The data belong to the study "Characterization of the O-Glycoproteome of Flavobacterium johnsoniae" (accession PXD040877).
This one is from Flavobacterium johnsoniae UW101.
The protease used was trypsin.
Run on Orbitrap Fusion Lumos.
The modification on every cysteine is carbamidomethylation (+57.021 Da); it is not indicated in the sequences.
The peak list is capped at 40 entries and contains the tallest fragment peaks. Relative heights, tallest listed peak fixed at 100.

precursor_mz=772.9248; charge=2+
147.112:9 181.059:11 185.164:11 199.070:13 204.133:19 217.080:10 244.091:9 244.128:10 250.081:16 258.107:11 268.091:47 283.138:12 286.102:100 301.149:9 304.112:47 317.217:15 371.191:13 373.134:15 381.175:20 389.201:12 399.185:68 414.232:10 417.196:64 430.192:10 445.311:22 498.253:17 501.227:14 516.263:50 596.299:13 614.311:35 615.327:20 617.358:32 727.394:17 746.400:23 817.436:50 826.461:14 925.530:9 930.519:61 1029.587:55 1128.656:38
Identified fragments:
  147.112 y1
  204.133 y2
  317.217 y3
  445.311 y4
  617.358 y6
  746.400 y7
  817.436 y8
  930.519 y9
  1029.587 y10
  1128.656 y11
  217.080 b2
  304.112 b3
  417.196 b4
  516.263 b5
  615.327 b6
  199.070 b2-H2O
  286.102 b3-H2O
  399.185 b4-H2O
  498.253 b5-H2O
  389.201 a4
  244.128 internal DK
  258.107 internal AEG
  301.149 internal GDK
  371.191 internal IAEG
  373.134 internal AEGD
  414.232 internal GDKI
  430.192 internal EGDK
Best match: [Acetyl]-SSSIVVIAEGDKIGK
How sure: high
Lower-ranked matches: none
PTMs: acetylation on the N-terminus
Matched intensity: 78%
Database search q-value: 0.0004
Measured neutral mass: 1543.835 Da